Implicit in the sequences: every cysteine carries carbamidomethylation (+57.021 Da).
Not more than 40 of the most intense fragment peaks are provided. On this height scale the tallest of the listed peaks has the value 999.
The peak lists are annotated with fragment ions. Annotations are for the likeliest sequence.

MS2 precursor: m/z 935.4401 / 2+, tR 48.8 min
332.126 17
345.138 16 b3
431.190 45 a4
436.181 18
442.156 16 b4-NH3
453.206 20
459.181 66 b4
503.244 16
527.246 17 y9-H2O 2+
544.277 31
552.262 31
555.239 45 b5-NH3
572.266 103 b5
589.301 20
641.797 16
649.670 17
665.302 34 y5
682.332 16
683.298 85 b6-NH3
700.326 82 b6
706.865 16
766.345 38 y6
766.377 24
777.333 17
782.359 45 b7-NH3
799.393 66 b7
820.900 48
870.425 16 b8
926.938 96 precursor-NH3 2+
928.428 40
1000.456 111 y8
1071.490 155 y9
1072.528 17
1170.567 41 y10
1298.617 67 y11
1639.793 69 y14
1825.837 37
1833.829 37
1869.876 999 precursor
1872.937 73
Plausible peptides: {"TENNLQVASFTYSHMK": "99%"}
Mods: none | Monoisotopic mass: 1868.8727 Da | Error: -3.8 ppm | Matched intensity: 81% | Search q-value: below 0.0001 | Precursor neutral mass: 1868.866 Da

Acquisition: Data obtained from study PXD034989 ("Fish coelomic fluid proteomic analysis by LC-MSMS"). The enzyme used for digestion was trypsin. Note that the instrument was timsTOF Pro.